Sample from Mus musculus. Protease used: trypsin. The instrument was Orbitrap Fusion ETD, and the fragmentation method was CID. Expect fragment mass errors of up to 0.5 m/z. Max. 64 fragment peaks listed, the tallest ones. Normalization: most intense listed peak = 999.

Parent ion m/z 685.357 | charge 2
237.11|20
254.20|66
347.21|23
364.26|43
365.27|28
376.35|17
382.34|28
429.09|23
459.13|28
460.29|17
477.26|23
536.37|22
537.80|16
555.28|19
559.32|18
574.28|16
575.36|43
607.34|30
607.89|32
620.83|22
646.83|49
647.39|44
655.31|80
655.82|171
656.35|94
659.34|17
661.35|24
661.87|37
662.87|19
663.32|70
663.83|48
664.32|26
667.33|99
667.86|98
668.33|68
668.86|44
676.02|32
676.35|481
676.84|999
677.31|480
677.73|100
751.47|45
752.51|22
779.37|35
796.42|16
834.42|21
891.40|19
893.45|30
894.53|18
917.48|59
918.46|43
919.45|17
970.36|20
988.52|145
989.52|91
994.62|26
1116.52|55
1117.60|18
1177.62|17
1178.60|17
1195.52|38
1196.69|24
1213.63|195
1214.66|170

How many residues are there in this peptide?
13 amino acid residues.

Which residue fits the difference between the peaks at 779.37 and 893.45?
Delta = 114.08; match: asparagine (N) (residue mass 114.04).

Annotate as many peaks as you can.
precursor-H2O^2	676.84
y(12)	1213.63
y(12) M+1	1214.66
y(10)	988.52
y(10) M+1	989.52
b(2)	254.20
y(11)	1116.52
a(7)	751.47
b(3)-H2O	364.26
b(6)-H2O	575.36
b(7)	779.37
y(12)^2	607.34
b(8)	893.45
b(3)	382.34
b(9)	994.62
y(5)	477.26
b(5)	536.37
y(8)	834.42
y(10)-H2O	970.36
b(8) M+1	894.53
y(11) M+1	1117.60

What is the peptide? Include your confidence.
RPKPGGWNTGGSR
Posterior probability: 99%

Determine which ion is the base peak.
You are looking at precursor-H2O^2 at m/z 676.84, which corresponds to the whole peptide after loss of water.

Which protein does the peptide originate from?
Major prion protein (Prnp, P04925), residues 25 to 37 (not unique: other genes encoding it, 1).

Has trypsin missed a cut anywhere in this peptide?
Count: 0.

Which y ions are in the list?
y5, y8, y10, y11 and y12.